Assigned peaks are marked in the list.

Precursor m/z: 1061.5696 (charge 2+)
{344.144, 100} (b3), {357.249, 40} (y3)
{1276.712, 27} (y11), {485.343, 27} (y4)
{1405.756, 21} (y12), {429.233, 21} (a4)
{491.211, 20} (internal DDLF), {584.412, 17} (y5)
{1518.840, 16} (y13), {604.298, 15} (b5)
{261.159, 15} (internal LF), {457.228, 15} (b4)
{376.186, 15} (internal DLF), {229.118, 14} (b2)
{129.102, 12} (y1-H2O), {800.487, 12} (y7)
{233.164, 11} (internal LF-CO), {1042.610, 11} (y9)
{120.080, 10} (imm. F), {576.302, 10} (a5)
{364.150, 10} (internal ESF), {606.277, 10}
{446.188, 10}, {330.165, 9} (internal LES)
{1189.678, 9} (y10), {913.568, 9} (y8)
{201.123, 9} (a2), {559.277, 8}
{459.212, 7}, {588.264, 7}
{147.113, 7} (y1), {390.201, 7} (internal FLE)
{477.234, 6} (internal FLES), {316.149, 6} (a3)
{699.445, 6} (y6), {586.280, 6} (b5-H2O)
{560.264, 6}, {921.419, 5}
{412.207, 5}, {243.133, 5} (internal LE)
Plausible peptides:
1. LDDLFLESFEITDVKPLK (very strong)
PTMs: none; Chemical formula: C99H156N20O31; Share of listed intensity explained: 90%; Bond coverage: 15 of 17; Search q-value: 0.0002

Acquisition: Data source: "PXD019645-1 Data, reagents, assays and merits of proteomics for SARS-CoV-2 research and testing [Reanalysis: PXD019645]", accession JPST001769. Proteolytic enzyme: trypsin. For these measurements the instrument was Orbitrap Fusion Lumos.